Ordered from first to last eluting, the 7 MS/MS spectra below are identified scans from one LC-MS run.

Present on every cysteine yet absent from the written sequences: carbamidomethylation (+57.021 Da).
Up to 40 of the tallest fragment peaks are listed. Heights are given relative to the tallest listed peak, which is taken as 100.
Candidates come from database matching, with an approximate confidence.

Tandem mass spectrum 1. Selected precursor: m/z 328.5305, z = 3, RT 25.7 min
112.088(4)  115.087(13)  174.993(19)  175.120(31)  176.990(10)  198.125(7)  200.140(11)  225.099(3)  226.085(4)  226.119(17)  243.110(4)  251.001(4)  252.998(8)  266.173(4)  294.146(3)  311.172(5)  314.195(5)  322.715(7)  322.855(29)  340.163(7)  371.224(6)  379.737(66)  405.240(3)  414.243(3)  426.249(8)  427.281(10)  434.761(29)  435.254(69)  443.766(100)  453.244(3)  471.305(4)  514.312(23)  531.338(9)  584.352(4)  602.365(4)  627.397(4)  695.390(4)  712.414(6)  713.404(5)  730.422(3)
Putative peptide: PQNISLRR
Confidence: 99%
Stretches of unproven order: S5-R7
Labelled peaks:
ion	m/z
y1 +R	175.120
y4 +SLR	531.338
y4(2+)	266.173
y5(2+) +I	322.715
y6(2+) +N	379.737
y7(2+) +Q	443.766
b2 +PQ	226.119
b3 +N	340.163
b4 +I	453.244
b7(2+) +SLR	405.240
y2-NH3	314.195
y3-NH3	427.281
y4-NH3	514.312
y5-NH3	627.397
y6-NH3(2+)	371.224
y7-H2O(2+)	434.761
y7-NH3(2+)	435.254
a2	198.125
p-NH3(3+)	322.855
int QN	243.110
Imm-R-NH3	112.088

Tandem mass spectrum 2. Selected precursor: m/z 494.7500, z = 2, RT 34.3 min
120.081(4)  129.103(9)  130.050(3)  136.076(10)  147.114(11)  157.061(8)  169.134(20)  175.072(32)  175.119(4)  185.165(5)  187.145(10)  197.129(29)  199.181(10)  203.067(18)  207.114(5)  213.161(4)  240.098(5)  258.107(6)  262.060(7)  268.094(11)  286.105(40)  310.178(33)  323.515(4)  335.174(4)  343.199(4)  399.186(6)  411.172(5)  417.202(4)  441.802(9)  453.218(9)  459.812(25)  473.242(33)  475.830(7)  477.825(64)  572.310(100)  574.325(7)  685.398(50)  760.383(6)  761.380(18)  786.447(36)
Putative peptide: DSTIVYYK
Confidence: 90%
Stretches of unproven order: D1-S2
Labelled peaks:
ion	m/z
y1 +K	147.114
y2 +Y	310.178
y3 +Y	473.242
y4 +V	572.310
y5 +I	685.398
y5(2+)	343.199
y6 +T	786.447
b2 +DS	203.067
b4 +TI	417.202
y1-H2O	129.103
b3-H2O	286.105
b4-H2O	399.186
a2	175.072
int IV-CO	185.165
int IV	213.161
Imm-Y	136.076

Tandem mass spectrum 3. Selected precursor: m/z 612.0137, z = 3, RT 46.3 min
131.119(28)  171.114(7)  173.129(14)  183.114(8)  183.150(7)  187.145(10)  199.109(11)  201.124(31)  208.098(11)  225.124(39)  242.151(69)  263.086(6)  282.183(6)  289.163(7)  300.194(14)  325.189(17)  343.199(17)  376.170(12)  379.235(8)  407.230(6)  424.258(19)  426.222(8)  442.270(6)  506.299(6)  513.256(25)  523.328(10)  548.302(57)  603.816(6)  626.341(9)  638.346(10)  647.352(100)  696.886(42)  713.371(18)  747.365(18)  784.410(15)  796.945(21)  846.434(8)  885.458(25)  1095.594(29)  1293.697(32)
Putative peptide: LQTVVPTPITASLSHNR
Confidence: 99%
Stretches of unproven order: L1-Q2, P6-T7, P8-I9, N16-R17
Labelled peaks:
ion	m/z
y2 +NR	289.163
y3 +H	426.222
y4 +S	513.256
y5 +L	626.341
y6 +S	713.371
y7 +A	784.410
y8 +T	885.458
y10 +PI	1095.594
y10(2+)	548.302
y12 +PT	1293.697
y12(2+)	647.352
y13(2+) +V	696.886
y15(2+) +TV	796.945
b2 +LQ	242.151
b3 +T	343.199
b4 +V	442.270
y12-H2O(2+)	638.346
b2-NH3	225.124
b3-H2O	325.189
b4-H2O	424.258
b5-H2O	523.328
int PT-CO	171.114
int TV-CO	173.129
int TV-H2O	183.114
int PT	199.109
int TV	201.124
int TVV-H2O	282.183
int TVV	300.194

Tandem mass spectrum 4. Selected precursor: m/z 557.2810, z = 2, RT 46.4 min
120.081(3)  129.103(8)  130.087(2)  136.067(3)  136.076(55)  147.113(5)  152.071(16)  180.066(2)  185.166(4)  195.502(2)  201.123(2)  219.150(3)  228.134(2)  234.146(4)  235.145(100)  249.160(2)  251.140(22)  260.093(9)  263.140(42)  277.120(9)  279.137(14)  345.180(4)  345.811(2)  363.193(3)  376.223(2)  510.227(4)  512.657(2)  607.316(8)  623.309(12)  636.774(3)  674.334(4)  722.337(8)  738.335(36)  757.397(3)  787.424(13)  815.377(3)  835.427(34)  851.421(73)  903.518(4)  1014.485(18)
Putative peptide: VYLDLM[Oxidation]ESK
Confidence: 99%
Stretches of unproven order: M6-E7
Labelled peaks:
ion	m/z
y1 +K	147.113
y2 +S	234.146
y4 +M[Oxidation]E	510.227
y5 +L	623.309
y6 +D	738.335
y7 +L	851.421
y8 +Y	1014.485
b2 +VY	263.140
b3 +L	376.223
y1-H2O	129.103
y1-NH3	130.087
y3-H2O	345.180
y6-CH4SO	674.334
y7-CH4SO	787.424
a2	235.145
Imm-Y	136.076

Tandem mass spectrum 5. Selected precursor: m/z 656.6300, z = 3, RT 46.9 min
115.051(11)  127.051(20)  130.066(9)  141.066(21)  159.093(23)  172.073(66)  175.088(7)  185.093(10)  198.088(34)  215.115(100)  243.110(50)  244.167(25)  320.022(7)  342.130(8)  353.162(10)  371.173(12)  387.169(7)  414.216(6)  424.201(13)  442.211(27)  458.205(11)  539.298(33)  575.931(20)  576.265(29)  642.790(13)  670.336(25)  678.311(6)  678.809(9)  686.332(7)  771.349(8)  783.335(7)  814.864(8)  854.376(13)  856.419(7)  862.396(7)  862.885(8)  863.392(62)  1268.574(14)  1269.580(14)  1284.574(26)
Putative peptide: GGGAPSWAPEDAWM[Oxidation]GTHPK
Confidence: 99%
Stretches of unproven order: P9-W13, G15-H17, P18-K19
Labelled peaks:
ion	m/z
y2 +PK	244.167
y5 +GTH	539.298
y6 +M[Oxidation]	686.332
y11	1284.574
y11(2+)	642.790
y12(2+) +A	678.311
y13(2+) +W	771.349
y14(2+) +S	814.864
y15(2+) +P	863.392
b2 +GG	115.051
b3 +G	172.073
b4 +A	243.110
a4	215.115
int PS	185.093
int PED	342.130
int PSW-H2O	353.162
int PSW	371.173
int APSW	442.211
Imm-W	159.093
y12(2+) M+1	678.809

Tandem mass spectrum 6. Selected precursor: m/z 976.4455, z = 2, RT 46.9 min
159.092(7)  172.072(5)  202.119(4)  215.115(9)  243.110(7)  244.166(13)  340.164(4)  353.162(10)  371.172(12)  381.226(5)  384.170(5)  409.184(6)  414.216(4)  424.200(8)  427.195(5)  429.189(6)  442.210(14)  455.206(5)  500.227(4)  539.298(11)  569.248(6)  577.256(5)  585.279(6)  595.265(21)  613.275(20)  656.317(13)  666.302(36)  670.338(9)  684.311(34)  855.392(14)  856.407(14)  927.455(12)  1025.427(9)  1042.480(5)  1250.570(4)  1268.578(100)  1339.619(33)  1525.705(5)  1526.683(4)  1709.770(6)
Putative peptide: GGGAPSWAPEDAWMGTHPK
Confidence: 99%
Stretches of unproven order: P9-E10, G15-T16, P18-K19
Labelled peaks:
ion	m/z
y2 +PK	244.166
y3 +H	381.226
y5 +GT	539.298
y6 +M	670.338
y7 +W	856.407
y8 +A	927.455
y9 +D	1042.480
y11 +PE	1268.578
y12 +A	1339.619
y13 +W	1525.705
y15 +PS	1709.770
y15(2+)	855.392
b3 +GGG	172.072
b4 +A	243.110
b5 +P	340.164
b6 +S	427.195
b7 +W	613.275
b8 +A	684.311
b11 +PED	1025.427
y10-H2O(2+)	577.256
y11-H2O	1250.570
b6-H2O	409.184
b7-H2O	595.265
b8-H2O	666.302
a4	215.115
a7	585.279
a8	656.317
int PSW-H2O	353.162
int PSW	371.172
int APSW	442.210
Imm-W	159.092

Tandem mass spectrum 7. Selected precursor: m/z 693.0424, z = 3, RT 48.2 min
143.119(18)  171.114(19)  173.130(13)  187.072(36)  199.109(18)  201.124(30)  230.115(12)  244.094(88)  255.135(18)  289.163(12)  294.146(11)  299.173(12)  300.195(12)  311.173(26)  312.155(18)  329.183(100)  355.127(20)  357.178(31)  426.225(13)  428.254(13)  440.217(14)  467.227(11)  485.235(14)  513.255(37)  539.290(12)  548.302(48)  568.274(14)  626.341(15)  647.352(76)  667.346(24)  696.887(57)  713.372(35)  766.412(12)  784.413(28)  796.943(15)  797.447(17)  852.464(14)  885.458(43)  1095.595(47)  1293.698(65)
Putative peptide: GEGLQTVVPTPITASLSHNR
Confidence: 99%
Stretches of unproven order: G1-E2, T6-V7, P9-T10, P11-I12, T13-A14, N19-R20
Labelled peaks:
ion	m/z
y2 +NR	289.163
y3 +H	426.225
y4 +S	513.255
y5 +L	626.341
y6 +S	713.372
y8 +TA	885.458
y10 +PI	1095.595
y10(2+)	548.302
y12(2+) +PT	647.352
y13(2+) +V	696.887
y15(2+) +TV	796.943
b2 +GE	187.072
b3 +G	244.094
b4 +L	357.178
b5 +Q	485.235
y16-NH3(2+)	852.464
b5-H2O	467.227
b6-H2O	568.274
b7-H2O	667.346
b8-H2O	766.412
a4	329.183
int GL-CO	143.119
int GL	171.114
int TV-CO	173.130
int PT	199.109
int TV	201.124
int QT	230.115
int GLQ	299.173
int TVV	300.195
int QTVV	428.254
y15(2+) M+1	797.447

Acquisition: Material from Homo sapiens was analysed. Note that fragmentation was by HCD.